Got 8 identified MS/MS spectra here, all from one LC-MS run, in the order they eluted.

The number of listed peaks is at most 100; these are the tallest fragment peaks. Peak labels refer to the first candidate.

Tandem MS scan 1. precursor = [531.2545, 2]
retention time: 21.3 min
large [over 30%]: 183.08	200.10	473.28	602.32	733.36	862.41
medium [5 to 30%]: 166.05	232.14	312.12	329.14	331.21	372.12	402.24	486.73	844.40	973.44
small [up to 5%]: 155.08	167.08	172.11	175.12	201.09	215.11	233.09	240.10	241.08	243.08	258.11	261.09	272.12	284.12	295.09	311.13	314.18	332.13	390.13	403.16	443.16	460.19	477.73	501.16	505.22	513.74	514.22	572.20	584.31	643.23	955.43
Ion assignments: y1 at 175.12, y2 at 232.14, y3 at 331.21, y4 at 402.24, y5 at 473.28, y6 at 602.32, y7 at 733.36, y8 at 862.41, b2 at 200.10, b3 at 329.14, b4 at 460.19, y2-NH3 at 215.11, y3-NH3 at 314.18, y6-H2O at 584.31, y8-H2O at 844.40, y9-NH3 at 973.44, y9-H2O++ at 486.73, b2-NH3 at 183.08, b3-H2O at 311.13, b3-NH3 at 312.12, b4-NH3 at 443.16, b5-NH3 at 572.20, b6-NH3 at 643.23, a2 at 172.11, int EA at 201.09, int EM-CO at 233.09, int QE-H2O at 240.10, int EM-H2O at 243.08, int QE at 258.11, int EM at 261.09, int EAA at 272.12, int MEA at 332.13, int EME-H2O at 372.12, int EME at 390.13, int MEAA at 403.16
Best match: AQEMEAAVGR - 99%
Monoisotopic mass: 1060.4971 Da
Matched intensity: 95%
Cleavages seen: 8 of 9
Neutral mass: 1060.494 Da
Stretches of unproven order: A1-Q2

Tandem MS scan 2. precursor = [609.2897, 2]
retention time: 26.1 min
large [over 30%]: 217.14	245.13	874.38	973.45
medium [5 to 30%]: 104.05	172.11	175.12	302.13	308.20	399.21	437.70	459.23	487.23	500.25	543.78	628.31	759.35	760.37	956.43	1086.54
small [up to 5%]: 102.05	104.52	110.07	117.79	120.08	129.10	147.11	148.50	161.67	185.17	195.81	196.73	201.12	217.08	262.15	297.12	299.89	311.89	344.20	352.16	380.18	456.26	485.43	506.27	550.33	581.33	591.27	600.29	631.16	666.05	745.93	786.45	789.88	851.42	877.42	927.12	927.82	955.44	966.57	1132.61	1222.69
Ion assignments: y1 at 175.12, y2 at 262.15, y3 at 399.21, y4 at 500.25, y5 at 628.31, y6 at 759.35, y6++ at 380.18, y7 at 874.38, y7++ at 437.70, y8 at 973.45, y8++ at 487.23, y9 at 1086.54, y9++ at 543.78, b2 at 245.13, b3 at 344.20, b4 at 459.23, b8 at 956.43, y8-H2O at 955.44, a2 at 217.14, precursor-H2O++ at 600.29, imm(M) at 104.05, imm(H) at 110.07
Best match: MIVDMQTHSR - 99%
Monoisotopic mass: 1216.5693 Da
Matched intensity: 71%
Cleavages seen: 9 of 9
Neutral mass: 1216.565 Da
Stretches of unproven order: none

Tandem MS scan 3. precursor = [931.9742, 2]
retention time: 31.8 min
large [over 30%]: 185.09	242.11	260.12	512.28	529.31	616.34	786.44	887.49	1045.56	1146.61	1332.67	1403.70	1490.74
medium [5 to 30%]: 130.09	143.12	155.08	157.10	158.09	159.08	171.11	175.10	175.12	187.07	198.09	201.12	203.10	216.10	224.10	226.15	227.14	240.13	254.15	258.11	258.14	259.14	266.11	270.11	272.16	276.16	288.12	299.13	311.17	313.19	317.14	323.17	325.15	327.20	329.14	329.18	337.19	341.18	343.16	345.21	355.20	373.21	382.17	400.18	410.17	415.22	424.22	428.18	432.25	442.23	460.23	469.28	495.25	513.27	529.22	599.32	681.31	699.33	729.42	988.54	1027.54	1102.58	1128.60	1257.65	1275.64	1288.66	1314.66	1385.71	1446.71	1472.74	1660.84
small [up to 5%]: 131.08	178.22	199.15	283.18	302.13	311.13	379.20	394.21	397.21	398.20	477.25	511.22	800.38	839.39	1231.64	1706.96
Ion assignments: y1 at 175.12, y2 at 276.16, y4 at 432.25, y5 at 529.31, y6 at 616.34, y7 at 729.42, y8 at 786.44, y9 at 887.49, y10 at 988.54, y11 at 1045.56, y12 at 1146.61, y13 at 1275.64, y14 at 1332.67, y15 at 1403.70, y16 at 1490.74, y18 at 1660.84, b2 at 203.10, b3 at 260.12, b4 at 373.21, b5 at 460.23, y1-NH3 at 158.09, y2-NH3 at 259.14, y4-NH3 at 415.22, y5-NH3 at 512.28, y6-NH3 at 599.32, y11-H2O at 1027.54, y12-H2O at 1128.60, y13-H2O at 1257.65, y14-H2O at 1314.66, y15-H2O at 1385.71, y16-H2O at 1472.74, b2-H2O at 185.09, b3-H2O at 242.11, b4-H2O at 355.20, b5-H2O at 442.23, b6-H2O at 513.27, b8-H2O at 699.33, b9-H2O at 800.38, a2 at 175.10, a4 at 345.21, int TG-CO at 131.08, int GL-CO at 143.12, int PG at 155.08, int GV at 157.10, int TG at 159.08, int GL at 171.11, int GE at 187.07, int SAG-H2O at 198.09, int LS at 201.12, int SAG at 216.10, int GLS-H2O at 240.13, int PGV at 254.15, int AGE at 258.11, int GLS at 258.14, int GET-H2O at 270.11, int TGL at 272.16, int GET at 288.12, int GTTG at 317.14, int GLSA at 329.18, int SPGV at 341.18
Best match: TTGLSAGETGTTGLSPGVTR - 99%
Monoisotopic mass: 1861.9381 Da
Matched intensity: 83%
Cleavages seen: 17 of 19
Neutral mass: 1861.934 Da
Stretches of unproven order: G17-V18

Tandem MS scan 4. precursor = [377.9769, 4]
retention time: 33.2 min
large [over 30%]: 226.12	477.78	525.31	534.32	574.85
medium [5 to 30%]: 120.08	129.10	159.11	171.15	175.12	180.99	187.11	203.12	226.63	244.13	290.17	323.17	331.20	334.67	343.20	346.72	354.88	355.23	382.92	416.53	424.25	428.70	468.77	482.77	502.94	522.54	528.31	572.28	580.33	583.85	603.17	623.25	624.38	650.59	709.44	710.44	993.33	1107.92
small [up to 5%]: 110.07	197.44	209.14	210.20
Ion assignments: y1 at 175.12, y6 at 709.44, y6++ at 355.23, y9++ at 477.78, y10++ at 534.32, y11++ at 583.85, b3 at 244.13, b4 at 343.20, y6-NH3++ at 346.72, y9-H2O++ at 468.77, y10-H2O++ at 525.31, y11-H2O++ at 574.85, b3-H2O at 226.12, b7-H2O at 624.38, a2 at 129.10, int SV-CO at 159.11, int SV at 187.11
Best match: VGSVVLSSAPALRPR - 90%
Monoisotopic mass: 1507.8835 Da
Matched intensity: 65%
Cleavages seen: 6 of 14
Neutral mass: 1507.878 Da
Stretches of unproven order: V1-S3, S7-A9, P10-P14

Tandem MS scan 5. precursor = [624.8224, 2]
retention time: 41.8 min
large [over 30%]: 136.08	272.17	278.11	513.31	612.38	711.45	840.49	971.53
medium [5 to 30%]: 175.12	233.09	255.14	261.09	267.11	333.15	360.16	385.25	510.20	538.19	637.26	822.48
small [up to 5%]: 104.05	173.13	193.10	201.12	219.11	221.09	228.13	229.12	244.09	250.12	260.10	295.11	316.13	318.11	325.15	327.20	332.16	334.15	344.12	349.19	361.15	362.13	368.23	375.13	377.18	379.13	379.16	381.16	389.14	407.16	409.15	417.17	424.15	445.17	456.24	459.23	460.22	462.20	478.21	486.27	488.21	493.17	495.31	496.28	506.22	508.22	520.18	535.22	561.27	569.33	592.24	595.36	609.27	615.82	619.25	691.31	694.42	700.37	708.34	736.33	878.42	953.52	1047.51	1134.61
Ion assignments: y1 at 175.12, y2 at 272.17, y3 at 385.25, y4 at 513.31, y5 at 612.38, y6 at 711.45, y7 at 840.49, y8 at 971.53, y8++ at 486.27, b3 at 278.11, b4 at 409.15, b5 at 538.19, b6 at 637.26, b7 at 736.33, y2-NH3 at 255.14, y3-NH3 at 368.23, y4-H2O at 495.31, y5-NH3 at 595.36, y6-NH3 at 694.42, y7-H2O at 822.48, y8-H2O at 953.52, b3-H2O at 260.10, b5-H2O at 520.18, b6-H2O at 619.25, a3 at 250.12, a4 at 381.16, a5 at 510.20, a6 at 609.27, a7 at 708.34, precursor-H2O++ at 615.82, int GY-CO at 193.10, int EV-CO at 201.12, int GY at 221.09, int VQ at 228.13, int EV at 229.12, int ME-CO at 233.09, int ME at 261.09, int YM-CO at 267.11, int YM at 295.11, int VVQ at 327.20, int MEV at 360.16, int YME at 424.15, int EVVQ at 456.24, int MEVV at 459.23, imm(M) at 104.05, imm(Y) at 136.08
Best match: GGYMEVVQIPR - 99%
Monoisotopic mass: 1247.6332 Da
Matched intensity: 89%
Cleavages seen: 8 of 10
Neutral mass: 1247.630 Da
Stretches of unproven order: G1-Y3

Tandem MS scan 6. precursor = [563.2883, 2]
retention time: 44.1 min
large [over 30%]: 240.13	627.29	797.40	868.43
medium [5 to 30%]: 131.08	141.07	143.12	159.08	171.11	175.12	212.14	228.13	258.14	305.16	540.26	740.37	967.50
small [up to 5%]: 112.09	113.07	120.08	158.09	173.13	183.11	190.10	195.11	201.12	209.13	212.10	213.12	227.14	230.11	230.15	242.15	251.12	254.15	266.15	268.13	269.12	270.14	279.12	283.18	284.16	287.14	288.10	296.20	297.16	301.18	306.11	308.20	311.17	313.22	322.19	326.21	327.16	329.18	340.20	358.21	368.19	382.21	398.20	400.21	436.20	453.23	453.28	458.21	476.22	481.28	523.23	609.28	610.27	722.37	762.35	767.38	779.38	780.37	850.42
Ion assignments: y1 at 175.12, y2 at 322.19, y3 at 453.23, y4 at 540.26, y5 at 627.29, y6 at 740.37, y7 at 797.40, y8 at 868.43, y9 at 967.50, b2 at 159.08, b3 at 258.14, b4 at 329.18, y1-NH3 at 158.09, y2-NH3 at 305.16, y3-NH3 at 436.20, y4-NH3 at 523.23, y5-H2O at 609.28, y5-NH3 at 610.27, y6-H2O at 722.37, y7-H2O at 779.38, y7-NH3 at 780.37, y8-H2O at 850.42, b2-H2O at 141.07, b3-H2O at 240.13, b4-H2O at 311.17, b5-H2O at 368.19, b6-H2O at 481.28, a2 at 131.08, a3 at 230.15, a4 at 301.18, int VA-CO at 143.12, int VA at 171.11, int TV-CO at 173.13, int TV-H2O at 183.11, int TV at 201.12, int VAG at 228.13, int AGL at 242.15, int MF-CO at 251.12, int MF at 279.12, int SSM-H2O at 288.10, int SSM at 306.11, imm(R-NH3) at 112.09, imm(F) at 120.08
Best match: GTVAGLSSMFR - 99%
Monoisotopic mass: 1124.5648 Da
Matched intensity: 89%
Cleavages seen: 9 of 10
Neutral mass: 1124.562 Da
Stretches of unproven order: G1-T2

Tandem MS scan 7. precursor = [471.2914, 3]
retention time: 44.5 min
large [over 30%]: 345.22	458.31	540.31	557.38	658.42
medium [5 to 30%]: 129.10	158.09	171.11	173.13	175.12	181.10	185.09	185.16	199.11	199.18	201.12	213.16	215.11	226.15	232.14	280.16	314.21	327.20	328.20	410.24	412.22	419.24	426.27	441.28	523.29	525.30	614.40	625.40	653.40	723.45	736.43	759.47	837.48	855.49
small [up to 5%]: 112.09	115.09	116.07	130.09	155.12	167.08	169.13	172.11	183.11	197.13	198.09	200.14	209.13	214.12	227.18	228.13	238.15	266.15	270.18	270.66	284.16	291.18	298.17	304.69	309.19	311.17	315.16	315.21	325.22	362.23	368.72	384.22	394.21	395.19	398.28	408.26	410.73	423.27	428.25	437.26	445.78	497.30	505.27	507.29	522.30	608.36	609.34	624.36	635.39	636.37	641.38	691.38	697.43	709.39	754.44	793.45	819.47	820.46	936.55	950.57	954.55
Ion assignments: y1 at 175.12, y2 at 232.14, y3 at 345.22, y4 at 458.31, y5 at 557.38, y6 at 658.42, y7 at 759.47, b2 at 226.15, b3 at 327.20, b4 at 426.27, b5 at 540.31, b5++ at 270.66, b6 at 653.40, b7 at 754.44, b8 at 855.49, b8++ at 428.25, b9 at 954.55, y1-NH3 at 158.09, y2-NH3 at 215.11, y3-NH3 at 328.20, y4-NH3 at 441.28, b2-NH3 at 209.13, b3-H2O at 309.19, b4-H2O at 408.26, b5-H2O at 522.30, b5-NH3 at 523.29, b6-H2O at 635.39, b6-NH3 at 636.37, b7-H2O at 736.43, b7-H2O++ at 368.72, b8-H2O at 837.48, b8-H2O++ at 419.24, b9-H2O at 936.55, a4 at 398.28, a6 at 625.40, int IG at 171.11, int TV-CO at 173.13, int PT-H2O at 181.10, int TV-H2O at 183.11, int VL-CO at 185.16, int PT at 199.11, int LI-CO at 199.18, int NL-CO at 200.14, int TV at 201.12, int VL at 213.16, int VN at 214.12, int LI at 227.18, int NL at 228.13, int PTV-H2O at 280.16, int PTV at 298.17, int TVL at 314.21, int TVN at 315.16, int PTVN at 412.22, int PTVNL at 525.30, imm(R-NH3) at 112.09
Best match: KPTVNLTTVLIGR - 99%
Monoisotopic mass: 1410.8558 Da
Matched intensity: 83%
Cleavages seen: 11 of 12
Neutral mass: 1410.852 Da
Stretches of unproven order: K1-P2

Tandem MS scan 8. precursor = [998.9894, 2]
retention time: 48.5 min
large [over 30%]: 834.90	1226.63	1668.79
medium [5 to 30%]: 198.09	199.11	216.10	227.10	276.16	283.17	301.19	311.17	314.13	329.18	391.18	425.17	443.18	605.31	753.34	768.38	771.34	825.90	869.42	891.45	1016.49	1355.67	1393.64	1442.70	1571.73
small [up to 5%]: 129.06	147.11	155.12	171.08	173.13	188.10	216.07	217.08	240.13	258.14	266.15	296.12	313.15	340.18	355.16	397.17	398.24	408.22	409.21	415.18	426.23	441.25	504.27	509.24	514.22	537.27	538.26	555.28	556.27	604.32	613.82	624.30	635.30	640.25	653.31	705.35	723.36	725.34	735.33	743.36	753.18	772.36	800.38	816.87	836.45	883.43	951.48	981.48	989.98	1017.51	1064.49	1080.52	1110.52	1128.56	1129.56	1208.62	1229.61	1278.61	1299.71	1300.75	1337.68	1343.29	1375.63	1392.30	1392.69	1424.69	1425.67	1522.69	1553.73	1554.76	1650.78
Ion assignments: y1 at 147.11, y2 at 276.16, y3 at 391.18, y4 at 504.27, y5 at 605.31, y6 at 768.38, y7 at 869.42, y8 at 1016.49, y9 at 1129.56, y10 at 1226.63, y10++ at 613.82, y11 at 1355.67, y12 at 1442.70, y13 at 1571.73, y14 at 1668.79, y14++ at 834.90, y15++ at 891.45, b2 at 129.06, b3 at 216.10, b4 at 329.18, b5 at 426.23, b6 at 555.28, b8 at 771.34, b10 at 981.48, b11 at 1128.56, b12 at 1229.61, y2-H2O at 258.14, y10-H2O at 1208.62, y12-H2O at 1424.69, y12-NH3 at 1425.67, y13-H2O at 1553.73, y14-H2O at 1650.78, y14-H2O++ at 825.90, b3-H2O at 198.09, b4-H2O at 311.17, b5-H2O at 408.22, b6-H2O at 537.27, b7-H2O at 624.30, b8-H2O at 753.34, a3 at 188.10, a4 at 301.19, a5 at 398.24, a8 at 743.36, precursor-H2O++ at 989.98, int PE-CO at 199.11, int ES at 217.08, int PE at 227.10, int PES-H2O at 296.12, int PES at 314.13, int LPE at 340.18, int PESE at 443.18, int PESEPL at 653.31
Best match: AGSLPESEPLFTYTLDEK - 99%
Monoisotopic mass: 1995.9677 Da
Matched intensity: 84%
Cleavages seen: 16 of 17
Neutral mass: 1995.964 Da
Stretches of unproven order: A1-G2

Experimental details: Sample conditions: run type: standard. Peptides were fragmented with HCD. These are synthetic peptides, not a digest.